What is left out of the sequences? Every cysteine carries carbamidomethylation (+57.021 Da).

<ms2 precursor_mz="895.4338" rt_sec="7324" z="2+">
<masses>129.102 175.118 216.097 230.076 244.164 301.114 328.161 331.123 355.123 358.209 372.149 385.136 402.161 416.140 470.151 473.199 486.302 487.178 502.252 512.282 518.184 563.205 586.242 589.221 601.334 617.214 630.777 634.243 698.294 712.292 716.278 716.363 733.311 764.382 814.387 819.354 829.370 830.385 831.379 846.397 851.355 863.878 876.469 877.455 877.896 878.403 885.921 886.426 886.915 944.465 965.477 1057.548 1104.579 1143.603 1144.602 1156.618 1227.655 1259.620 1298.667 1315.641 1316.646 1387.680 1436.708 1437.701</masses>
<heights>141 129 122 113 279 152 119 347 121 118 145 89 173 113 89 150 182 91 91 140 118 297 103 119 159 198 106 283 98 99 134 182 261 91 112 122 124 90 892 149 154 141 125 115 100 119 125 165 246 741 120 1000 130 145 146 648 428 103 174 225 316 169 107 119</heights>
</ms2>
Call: FDDNAAVIIN(deam)DDKNPK (0.98)
PTMs: deamidation on N10; Chemical formula: C77H120N20O29; Calculated mass: 1788.8530 Da; Explained intensity: 57%; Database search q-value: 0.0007; Measured neutral mass: 1788.853 Da; Order taken from the database: F1-D2, D3-A5, N10-D11, P15-K16
Peak identities: {"129.102": "y1-H2O", "230.076": "int DN", "244.164": "y2", "301.114": "int DNA", "358.209": "y3", "372.149": "int DNAA", "416.140": "int DDNA", "473.199": "int DDKN", "486.302": "y4", "563.205": "b5", "601.334": "y5", "617.214": "b6-NH3", "634.243": "b6", "733.311": "b7", "764.382": "y14^2", "829.370": "b8-NH3", "831.379": "y7", "846.397": "b8", "886.426": "precursor-H2O^2", "886.915": "precursor-NH3^2", "944.465": "y8", "1057.548": "y9", "1156.618": "y10", "1227.655": "y11"}

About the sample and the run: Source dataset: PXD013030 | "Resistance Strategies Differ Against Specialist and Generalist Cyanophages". Sample conditions: organism: Synechococcus; treatment: cyanophage infection. The peptides result from digestion with trypsin. Mass spectrometer: Q Exactive. Fragmentation method: HCD.